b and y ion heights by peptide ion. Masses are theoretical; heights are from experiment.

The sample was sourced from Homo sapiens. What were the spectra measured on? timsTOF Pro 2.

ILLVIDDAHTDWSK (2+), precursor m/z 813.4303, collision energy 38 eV
[1187.53, 9999] [y10], [667.44, 8017] [b6], [340.26, 7387] [b3], [844.39, 6484] [y7], [773.36, 6035] [y6], [782.47, 6035] [b7], [1074.45, 6035] [y9], [439.33, 5585] [b4], [853.50, 5493] [b8], [420.22, 5224] [y3],
[227.18, 4956] [b2], [636.30, 4594] [y5], [990.56, 4323] [b9], [1206.64, 3513] [b11], [234.14, 3332] [y2], [959.42, 3154] [y8], [1399.69, 3064] [y12], [552.41, 2612] [b5], [1392.72, 2342] [b12], [1286.60, 2162] [y11],
[535.25, 1802] [y4], [1091.61, 1081] [b10]

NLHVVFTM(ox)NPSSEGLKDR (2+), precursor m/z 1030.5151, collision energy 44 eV
[1497.70, 9999] [y13], [710.40, 8627] [b6], [464.26, 5688] [b4], [988.51, 4314] [y9], [811.45, 2157] [b7], [1350.63, 2157] [y12]

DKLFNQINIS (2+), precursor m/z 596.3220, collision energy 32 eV
[746.38, 9999] [b6], [973.51, 8022] [b8], [504.28, 5185] [b4], [688.36, 4973] [y6], [219.13, 4277] [y2], [859.47, 4223] [b7], [333.18, 3689] [y3], [835.43, 3476] [y7], [244.13, 3423] [b2], [1086.59, 2995] [b9],
[357.21, 2032] [b3], [948.51, 1765] [y8], [618.32, 1069] [b5]

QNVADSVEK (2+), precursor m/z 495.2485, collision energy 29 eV
[648.32, 9999] [y6], [577.28, 9374] [y5], [747.39, 8715] [y7], [861.43, 3503] [y8], [276.16, 3418] [y2], [843.38, 3276] [b8], [462.26, 2593] [y4], [413.21, 2336] [b4], [375.22, 2165] [y3], [714.34, 1965] [b7],
[243.11, 1738] [b2], [615.27, 769] [b6], [528.24, 741] [b5]

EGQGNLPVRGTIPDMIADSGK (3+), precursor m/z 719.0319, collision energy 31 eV
[933.43, 9999] [y9], [467.22, 8339] [y9++], [778.91, 5561] [y15++], [717.87, 5512] [b14++], [486.19, 5170] [b5], [680.85, 4633] [y13++], [835.45, 4194] [y16++], [985.01, 4096] [y19++], [291.17, 3803] [y3], [920.98, 3708] [y18++],
[611.83, 3562] [b12++], [836.38, 3464] [y8], [555.29, 3415] [b11++], [721.35, 3318] [y7], [590.31, 3269] [y6], [875.45, 3122] [b17++], [406.19, 3073] [y4], [976.48, 2976] [b19++], [523.76, 2780] [y10++], [932.96, 2536] [b18++],
[892.47, 2488] [y17++], [599.28, 2195] [b6], [730.38, 2195] [y14++], [1046.52, 2048] [y10], [1109.57, 2048] [b11], [477.23, 1999] [y5], [1013.52, 1366] [y20++], [315.13, 1073] [b3], [1222.65, 683] [b12], [795.40, 585] [b8],
[372.15, 488] [b4]

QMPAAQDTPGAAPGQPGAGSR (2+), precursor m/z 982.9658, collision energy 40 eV
[544.28, 9999] [y6], [940.42, 7997] [b9], [843.37, 5000] [b8], [499.23, 4455] [b5], [826.42, 4362] [y9], [897.45, 4272] [y10], [1068.48, 2273] [b11], [742.32, 1000] [b7], [1122.57, 909] [y13]

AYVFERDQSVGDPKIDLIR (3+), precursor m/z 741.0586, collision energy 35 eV
[427.78, 9999] [y7++], [757.49, 7035] [y6], [563.33, 6611] [y10++], [334.18, 4919] [b3], [853.43, 4709] [b15++], [728.39, 4443] [y13++], [481.24, 4338] [b4], [670.88, 4284] [y12++], [401.29, 4126] [y3], [379.25, 3862] [y6++],
[994.03, 3808] [y17++], [629.40, 3703] [y5], [516.31, 3598] [y4], [513.80, 3545] [y9++], [1026.59, 3545] [y9], [606.85, 3174] [y11++], [505.24, 3015] [b8++], [485.29, 2697] [y8++], [967.49, 2593] [b17++], [766.39, 2539] [b6],
[910.94, 2539] [b16++], [944.50, 2486] [y16++], [854.55, 2434] [y7], [806.44, 2380] [y14++], [796.89, 2275] [b14++], [881.42, 2169] [b7], [684.31, 2010] [b12++], [548.76, 1587] [b9++], [1367.62, 1217] [b12], [1075.57, 1111] [y18++],
[1195.57, 1111] [b10], [870.97, 529] [y15++], [1096.51, 529] [b9], [1252.60, 529] [b11]

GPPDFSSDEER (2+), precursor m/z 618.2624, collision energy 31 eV
[1081.44, 9999] [y9], [722.30, 9027] [y6], [514.23, 5136] [b5], [548.23, 4973] [y4], [433.20, 4216] [y3], [869.36, 3999] [y7], [635.26, 3298] [y5], [304.16, 3188] [y2], [984.39, 2973] [y8], [601.26, 2595] [b6],
[367.16, 2108] [b4], [803.32, 1351] [b8]

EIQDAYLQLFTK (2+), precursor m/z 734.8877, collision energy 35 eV
[1098.58, 9999] [y9], [749.46, 7104] [y6], [983.56, 5839] [y8], [912.52, 5561] [y7], [395.23, 4392] [y3], [508.31, 3879] [y4], [248.16, 2944] [y2], [636.37, 2944] [y5], [486.22, 2802] [b4], [720.32, 2756] [b6],
[833.40, 2710] [b7], [1226.64, 2617] [y10], [1221.61, 2571] [b10], [243.13, 2430] [b2], [557.26, 1776] [b5], [371.19, 1028] [b3], [961.46, 654] [b8], [1074.55, 514] [b9]

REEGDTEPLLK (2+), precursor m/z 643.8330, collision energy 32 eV
[470.33, 9999] [y4], [1140.55, 9413] [b10], [286.15, 8822] [b2], [599.38, 8822] [y5], [587.24, 8432] [b5], [817.33, 7841] [b7], [1027.47, 4707] [b9], [1130.56, 1960] [y10]

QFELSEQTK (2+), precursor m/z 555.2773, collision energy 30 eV
[592.29, 9999] [y5], [505.26, 4653] [y4], [734.34, 3818] [b6], [705.38, 3750] [y6], [376.22, 3332] [y3], [834.42, 2568] [y7], [405.18, 1528] [b3], [981.49, 764] [y8]

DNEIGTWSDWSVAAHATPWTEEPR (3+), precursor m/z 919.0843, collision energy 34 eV
[359.12, 9999] [b3], [1142.52, 8588] [y20++], [921.41, 6284] [b17++], [529.23, 6088] [b5], [835.37, 5385] [b15++], [732.87, 5258] [y13++], [1063.49, 4614] [y18++], [272.17, 4487] [y2], [472.20, 4423] [b4], [630.27, 3718] [b6],
[631.30, 3718] [y5], [1114.01, 3718] [y19++], [970.45, 3654] [y17++], [1199.07, 3589] [y21++], [914.44, 3462] [y7], [903.38, 3142] [b8], [870.88, 2949] [b16++], [816.35, 2435] [b7], [776.38, 2243] [y14++], [926.93, 1474] [y16++],
[1015.48, 1282] [y8], [1086.52, 641] [y9]

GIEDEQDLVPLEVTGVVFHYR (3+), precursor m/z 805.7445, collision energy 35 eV
[603.82, 9999] [y10++], [660.36, 9521] [y11++], [415.18, 7680] [b4], [787.31, 7358] [b7], [1123.06, 7280] [y19++], [1001.03, 6957] [y17++], [708.89, 6801] [y12++], [936.50, 6479] [y16++], [539.30, 6401] [y9++], [814.96, 5678] [y14++],
[1077.58, 5678] [y9], [758.42, 5600] [y13++], [872.48, 5439] [y15++], [300.16, 5278] [b3], [999.46, 5278] [b9], [1039.53, 4480] [b19++], [475.24, 4399] [y3], [622.31, 4399] [y4], [978.52, 4240] [y8], [900.39, 4160] [b8],
[544.22, 3840] [b5], [820.45, 3840] [y6], [1206.63, 3840] [y10], [1319.71, 3840] [y11], [672.28, 3440] [b6], [721.38, 3440] [y5], [877.47, 3039] [y7], [1058.54, 2959] [y18++], [1416.76, 1680] [y12]

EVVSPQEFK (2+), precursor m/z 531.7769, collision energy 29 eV
[735.37, 9999] [y6], [834.44, 6713] [y7], [648.34, 4187] [y5], [415.22, 2209] [b4], [328.19, 2093] [b3], [423.22, 1744] [y3], [640.33, 1715] [b6], [229.12, 1599] [b2], [551.28, 1424] [y4], [933.50, 1395] [y8],
[294.18, 1163] [y2], [769.37, 320] [b7]